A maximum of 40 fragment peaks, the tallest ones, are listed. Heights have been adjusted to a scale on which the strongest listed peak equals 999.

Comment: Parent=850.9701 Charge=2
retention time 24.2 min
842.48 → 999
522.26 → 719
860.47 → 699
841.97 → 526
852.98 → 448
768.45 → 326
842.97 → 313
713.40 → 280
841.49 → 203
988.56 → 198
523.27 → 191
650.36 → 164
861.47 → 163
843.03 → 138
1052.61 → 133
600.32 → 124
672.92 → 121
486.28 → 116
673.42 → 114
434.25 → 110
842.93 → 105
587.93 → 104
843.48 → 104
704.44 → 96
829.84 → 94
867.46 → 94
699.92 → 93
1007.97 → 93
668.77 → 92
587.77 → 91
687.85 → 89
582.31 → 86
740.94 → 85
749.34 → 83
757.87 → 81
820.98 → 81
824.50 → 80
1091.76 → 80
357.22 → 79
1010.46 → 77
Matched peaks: 522.26 = y4 | 650.36 = y5 | 860.47 = y7 | 988.56 = y8 | 486.28 = b4 | 600.32 = b5 | 713.40 = b6 | 841.49 = b7 | 704.44 = b12++ | 768.45 = b13++ | 582.31 = b5-H2O | 824.50 = b7-NH3 | 841.97 = precursor-H2O++ | 523.27 = y4 M+1 | 861.47 = y7 M+1
Best candidate: ELDKNLKPIKPMQF (very high)
Modified residues: none; Elemental formula: C78H129N19O21S; Explained intensity: 50%; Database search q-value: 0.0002; Order taken from the database: E1-K4, P8-I9, P11-M12

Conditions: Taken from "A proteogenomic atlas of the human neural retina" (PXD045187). Organism of origin: Homo sapiens. Proteogenomic atlas of the healthy human neural retina, combining long-read RNA sequencing, whole-genome sequencing and shotgun proteomics to find novel transcript and protein isoforms. Neural retina from three donors without visual impairment was digested with several proteases to maximise coverage and searched against a custom database of predicted novel open reading frames. The peptides result from digestion with chymotrypsin. The data come from timsTOF Pro 2. Fragment masses are of low resolution, good to about 0.5 m/z.